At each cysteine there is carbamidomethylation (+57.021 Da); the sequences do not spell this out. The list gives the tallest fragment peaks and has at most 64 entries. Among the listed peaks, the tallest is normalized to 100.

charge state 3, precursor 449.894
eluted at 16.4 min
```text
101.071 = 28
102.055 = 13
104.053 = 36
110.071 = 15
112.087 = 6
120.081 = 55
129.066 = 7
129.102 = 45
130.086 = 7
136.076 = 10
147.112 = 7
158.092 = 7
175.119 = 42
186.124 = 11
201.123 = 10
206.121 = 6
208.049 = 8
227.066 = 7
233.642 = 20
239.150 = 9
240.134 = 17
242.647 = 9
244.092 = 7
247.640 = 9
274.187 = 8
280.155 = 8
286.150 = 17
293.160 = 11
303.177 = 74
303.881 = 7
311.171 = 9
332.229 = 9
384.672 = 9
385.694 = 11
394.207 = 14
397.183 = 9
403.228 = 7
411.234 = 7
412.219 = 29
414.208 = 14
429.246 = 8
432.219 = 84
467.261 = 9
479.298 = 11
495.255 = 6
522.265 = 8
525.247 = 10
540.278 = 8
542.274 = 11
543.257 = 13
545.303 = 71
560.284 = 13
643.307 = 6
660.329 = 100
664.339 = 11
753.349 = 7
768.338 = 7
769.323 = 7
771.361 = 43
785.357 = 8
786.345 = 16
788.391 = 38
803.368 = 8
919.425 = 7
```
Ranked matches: {"QKATMQDLEQR": "secure, 99%"}
Monoisotopic mass: 1346.6612 Da | Matched intensity: 71% | Backbone bonds with an ion: 7 of 10 | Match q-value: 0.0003 | Protein's organism: Homo sapiens | Precursor neutral mass: 1346.660 Da | Stretches of unproven order: Q1-T4
Assignments:
y1 175.119
y2 303.177
y3 432.219
y4 545.303
y5 660.329
y6 788.391
y7 919.425
b4 429.246
b5 560.284
b7 803.368
y1-NH3 158.092
y2-NH3 286.150
y3-H2O 414.208
y5-NH3 643.307
y6-NH3 771.361
y6-H2O^2+ 385.694
b2-H2O 239.150
b2-NH3 240.134
b2-H2O^2+ 120.081
b3-NH3 311.171
b4-H2O 411.234
b4-NH3 412.219
b4-H2O^2+ 206.121
b5-H2O 542.274
b5-NH3 543.257
b7-H2O 785.357
b7-NH3 786.345
a1 101.071
int(QD) 244.092
imm E 102.055
imm M 104.053
imm R-NH3 112.087

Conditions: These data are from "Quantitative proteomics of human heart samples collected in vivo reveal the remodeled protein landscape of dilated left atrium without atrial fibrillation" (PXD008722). This sample is of Homo sapiens origin. Recorded for this sample: material: right atrium biopsy; clinical group: mitral valve regurgitation; fraction: 1. Proteolysis was carried out with trypsin. The fragmentation method was HCD, and the measurements were made on Q Exactive.